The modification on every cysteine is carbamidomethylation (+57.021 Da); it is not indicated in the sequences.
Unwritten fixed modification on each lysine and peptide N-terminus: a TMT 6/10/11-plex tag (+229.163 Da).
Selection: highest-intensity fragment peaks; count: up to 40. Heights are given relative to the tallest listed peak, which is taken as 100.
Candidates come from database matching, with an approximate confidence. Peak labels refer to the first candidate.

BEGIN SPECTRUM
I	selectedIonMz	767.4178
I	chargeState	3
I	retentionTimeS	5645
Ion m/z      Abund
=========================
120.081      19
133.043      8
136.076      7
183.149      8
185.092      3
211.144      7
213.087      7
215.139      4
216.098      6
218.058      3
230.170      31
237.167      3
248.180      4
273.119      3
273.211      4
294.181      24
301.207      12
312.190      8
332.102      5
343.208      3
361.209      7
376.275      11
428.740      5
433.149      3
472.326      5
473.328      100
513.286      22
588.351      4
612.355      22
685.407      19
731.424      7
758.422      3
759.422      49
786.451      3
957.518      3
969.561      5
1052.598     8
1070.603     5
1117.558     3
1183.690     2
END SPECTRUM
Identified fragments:
m/z 376.275: y1+ +K
m/z 473.328: y2+ +P
m/z 237.167: y2++
m/z 588.351: y3+ +D
m/z 685.407: y4+ +P
m/z 343.208: y4++
m/z 786.451: y5+ +T
m/z 957.518: y7+ +GN
m/z 1117.558: y8+ +C
m/z 301.207: b1+ +A
m/z 513.286: b3+ +PD
m/z 612.355: b4+ +V
m/z 759.422: b5+ +F
m/z 969.561: b7+ +PL
m/z 1070.603: b8+ +T
m/z 1183.690: b9+ +I
m/z 1052.598: b8-H2O+
m/z 273.211: a1+
m/z 731.424: a5+
m/z 183.149: internal PL-CO
m/z 185.092: internal PD-CO
m/z 211.144: internal PL
m/z 213.087: internal PD
m/z 215.139: internal LT
m/z 216.098: internal NT
m/z 218.058: internal CG
m/z 273.119: internal GNT
m/z 294.181: internal PLT-H2O
m/z 312.190: internal PLT
m/z 332.102: internal CGN
m/z 433.149: internal CGNT
m/z 120.081: immonium F
m/z 133.043: immonium C(cam)
m/z 230.170: intact tag
Shortlist:
1. APDVFPLTICGNTPDPK, 0.99
Chemical formula: C98[13C]8H168N22[15N]2O30S
Calculated monoisotopic mass: 2299.2288 Da
Share of listed intensity explained: 93%
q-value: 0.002
Organism: Equus caballus
Observed mass: 2299.232 Da

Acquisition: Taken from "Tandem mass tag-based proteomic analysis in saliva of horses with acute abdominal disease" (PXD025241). Material from Equus caballus was analysed. Experimental condition: material: saliva; mixed conditions: acute abdominal disease and healthy horses with pooled internal standard. Proteolysis was carried out with trypsin. Acquired on Q Exactive Plus.